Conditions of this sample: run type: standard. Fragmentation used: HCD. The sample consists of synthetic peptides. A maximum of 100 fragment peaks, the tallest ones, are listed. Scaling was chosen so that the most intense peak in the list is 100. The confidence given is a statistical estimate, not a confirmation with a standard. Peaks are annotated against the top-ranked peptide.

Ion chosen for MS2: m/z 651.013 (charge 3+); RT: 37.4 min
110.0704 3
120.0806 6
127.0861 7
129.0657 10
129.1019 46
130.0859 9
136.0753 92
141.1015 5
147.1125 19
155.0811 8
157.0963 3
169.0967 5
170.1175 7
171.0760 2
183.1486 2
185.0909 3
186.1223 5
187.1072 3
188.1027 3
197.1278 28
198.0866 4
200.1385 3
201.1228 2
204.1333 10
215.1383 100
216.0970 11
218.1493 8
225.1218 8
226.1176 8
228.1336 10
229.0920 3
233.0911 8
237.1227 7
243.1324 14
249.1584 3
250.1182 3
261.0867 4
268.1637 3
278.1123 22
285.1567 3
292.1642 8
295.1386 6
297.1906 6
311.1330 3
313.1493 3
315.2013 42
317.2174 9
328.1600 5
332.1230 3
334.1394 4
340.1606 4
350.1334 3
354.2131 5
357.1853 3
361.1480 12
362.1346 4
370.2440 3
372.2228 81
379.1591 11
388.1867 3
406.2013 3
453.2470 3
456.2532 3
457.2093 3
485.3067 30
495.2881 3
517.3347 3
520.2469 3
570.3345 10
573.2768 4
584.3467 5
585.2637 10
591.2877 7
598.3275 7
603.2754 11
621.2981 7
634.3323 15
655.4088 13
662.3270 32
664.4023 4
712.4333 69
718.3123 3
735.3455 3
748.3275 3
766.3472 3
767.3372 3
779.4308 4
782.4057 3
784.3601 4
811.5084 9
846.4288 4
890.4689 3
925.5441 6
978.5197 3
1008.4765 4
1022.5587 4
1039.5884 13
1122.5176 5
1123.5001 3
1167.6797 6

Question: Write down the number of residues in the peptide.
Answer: It has 18 residues.

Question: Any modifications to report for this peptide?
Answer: The answer is no.

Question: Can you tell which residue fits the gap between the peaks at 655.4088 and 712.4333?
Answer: Difference 57.0245, in line with glycine (G) (residue mass 57.0215).

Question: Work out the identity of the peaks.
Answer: a2 = 215.14 | imm Y = 136.08 | y4 = 372.22 | y8 = 712.43 | y1-H2O = 129.10 | y3 = 315.20 | y5 = 485.31 | internal YN = 278.11 | y1 = 147.11 | b2 = 243.13 | y7 = 655.41 | y11 = 1039.59 | internal YNT-H2O = 361.15 | b5-H2O = 603.28 | internal YNT = 379.16 | internal NT = 216.10 | internal GGL = 228.13 | y9 = 811.51 | y1-NH3 = 130.09 | internal GP = 155.08 | internal GPA = 226.12 | y2 = 218.15 | internal YK = 292.16 | b2-H2O = 225.12 | internal GP-CO = 127.09 | y10 = 925.54 | y12 = 1167.68 | y3-H2O = 297.19 | y4-H2O = 354.21 | internal PA = 169.10 | y12²⁺ = 584.35 | internal NNV = 328.16 | b9-H2O = 1122.52 | internal PA-CO = 141.10 | internal NT-H2O = 198.09 | y11-NH3 = 1022.56 | y16-NH3²⁺ = 846.43 | b8-H2O = 1008.48 | internal NT-CO = 188.10 | internal NN = 229.09 | internal LGP = 268.16 | internal VG = 157.10 | internal KNN = 357.19 | y2-H2O = 200.14 | b6-H2O = 766.35 | b9-NH3 = 1123.50 | internal YKNN = 520.25 | b3-H2O = 388.19 | b3 = 406.20 | internal YN-CO = 250.12 | internal KNNV = 456.25 | y2-NH3 = 201.12

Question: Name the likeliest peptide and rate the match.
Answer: EIYNTYKNNVGGLLGPAK
Match confidence: high
Could also be: n/a

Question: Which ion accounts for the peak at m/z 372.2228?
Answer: The ion observed at m/z 372.2228 is y4. It represents the last 4 residues (GPAK), charge 1+.